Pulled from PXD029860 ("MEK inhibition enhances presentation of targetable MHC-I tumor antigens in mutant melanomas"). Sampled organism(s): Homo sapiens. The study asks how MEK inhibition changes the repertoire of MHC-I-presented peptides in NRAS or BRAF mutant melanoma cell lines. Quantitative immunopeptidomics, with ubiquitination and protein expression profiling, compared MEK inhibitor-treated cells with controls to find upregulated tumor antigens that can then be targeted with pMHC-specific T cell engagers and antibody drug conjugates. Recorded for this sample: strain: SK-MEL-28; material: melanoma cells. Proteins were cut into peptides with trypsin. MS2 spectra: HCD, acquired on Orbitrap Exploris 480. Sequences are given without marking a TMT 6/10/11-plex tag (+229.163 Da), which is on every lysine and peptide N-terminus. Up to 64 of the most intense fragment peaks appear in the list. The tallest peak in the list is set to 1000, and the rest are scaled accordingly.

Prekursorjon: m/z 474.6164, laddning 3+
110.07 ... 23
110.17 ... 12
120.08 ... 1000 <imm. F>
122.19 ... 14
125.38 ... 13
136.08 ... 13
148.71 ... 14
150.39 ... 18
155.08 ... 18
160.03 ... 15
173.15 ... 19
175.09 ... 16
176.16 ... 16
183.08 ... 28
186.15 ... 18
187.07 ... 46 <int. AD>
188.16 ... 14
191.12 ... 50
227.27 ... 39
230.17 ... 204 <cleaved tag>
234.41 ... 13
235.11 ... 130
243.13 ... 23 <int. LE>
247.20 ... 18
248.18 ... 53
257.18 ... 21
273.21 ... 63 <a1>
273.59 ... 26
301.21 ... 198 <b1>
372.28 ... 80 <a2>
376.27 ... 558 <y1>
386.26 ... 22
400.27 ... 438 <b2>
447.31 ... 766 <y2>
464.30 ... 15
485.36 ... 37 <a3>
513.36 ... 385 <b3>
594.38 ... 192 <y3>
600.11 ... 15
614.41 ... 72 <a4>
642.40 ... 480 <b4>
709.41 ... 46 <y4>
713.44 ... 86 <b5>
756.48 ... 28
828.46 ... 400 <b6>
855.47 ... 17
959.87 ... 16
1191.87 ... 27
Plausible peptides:
#1 AVLEADFAK (confidence 99%)
Formula: C60[13C]8H110N12[15N]2O18; Calculated monoisotopic mass: 1420.8332 Da; Precursor error: -4.1 ppm; Intensity explained: 87%; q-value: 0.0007; Protein match: Proteasome subunit beta type-7 (PSMB7, Q99436); Location: 23-31; Taxon: Homo sapiens; Measured neutral mass: 1420.827 Da; Termini: one end was not made by the enzyme; Residues whose order the peaks leave open: none